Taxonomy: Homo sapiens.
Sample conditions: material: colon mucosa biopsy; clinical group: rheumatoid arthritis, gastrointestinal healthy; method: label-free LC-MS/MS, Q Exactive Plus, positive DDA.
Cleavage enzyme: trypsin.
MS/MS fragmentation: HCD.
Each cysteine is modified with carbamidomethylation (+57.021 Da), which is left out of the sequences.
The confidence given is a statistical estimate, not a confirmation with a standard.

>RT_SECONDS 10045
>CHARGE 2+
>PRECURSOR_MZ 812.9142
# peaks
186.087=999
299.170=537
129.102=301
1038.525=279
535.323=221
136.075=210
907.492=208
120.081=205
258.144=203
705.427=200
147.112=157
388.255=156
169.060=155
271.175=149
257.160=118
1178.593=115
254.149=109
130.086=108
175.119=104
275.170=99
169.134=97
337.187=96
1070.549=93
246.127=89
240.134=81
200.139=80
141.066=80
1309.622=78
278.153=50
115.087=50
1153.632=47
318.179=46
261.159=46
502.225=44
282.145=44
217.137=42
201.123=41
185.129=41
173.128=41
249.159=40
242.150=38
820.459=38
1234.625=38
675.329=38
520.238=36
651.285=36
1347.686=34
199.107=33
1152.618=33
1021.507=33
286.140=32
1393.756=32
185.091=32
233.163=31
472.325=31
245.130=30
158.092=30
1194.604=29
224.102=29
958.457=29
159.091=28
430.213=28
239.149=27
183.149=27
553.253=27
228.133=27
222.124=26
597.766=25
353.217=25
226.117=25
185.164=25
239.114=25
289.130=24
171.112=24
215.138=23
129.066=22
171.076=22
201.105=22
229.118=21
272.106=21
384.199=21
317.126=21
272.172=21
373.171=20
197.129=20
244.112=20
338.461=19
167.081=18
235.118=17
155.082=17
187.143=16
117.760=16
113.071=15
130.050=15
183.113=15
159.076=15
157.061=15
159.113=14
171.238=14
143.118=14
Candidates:
- ANIMR[+0.9840]MSDGLFLQK (prob. 0.99)
Calculated monoisotopic mass: 1623.8113 Da | Intensity explained: 67% | Cleavages seen: 11 of 13 | Protein's organism: Homo sapiens | Precursor neutral mass: 1623.814 Da | Order taken from the database: A1-N2, G9-L10
Peak labels: 120.081 immonium F; 129.102 y1-H2O; 130.086 y1-NH3; 143.118 internal-GL-CO; 147.112 y1; 158.092 a2; 169.060 b2-NH3; 171.112 internal-GL; 186.087 b2; 200.139 internal-NI-CO; 217.137 internal-IM-CO; 228.133 internal-NI; 233.163 internal-LF-CO; 242.150 internal-LQ; 245.130 internal-IM; 257.160 y2-H2O; 258.144 y2-NH3; 261.159 internal-LF; 271.175 a3; 275.170 y2; 282.145 b3-NH3; 286.140 internal-DGL; 289.130 internal-MR[+0.9840]; 299.170 b3; 318.179 internal-GLF; 373.171 internal-SDGL; 388.255 y3; 430.213 b4; 535.323 y4; 705.427 y6; 820.459 y7; 907.492 y8; 1021.507 y9-NH3; 1038.525 y9; 1178.593 y10-NH3; 1309.622 y11-NH3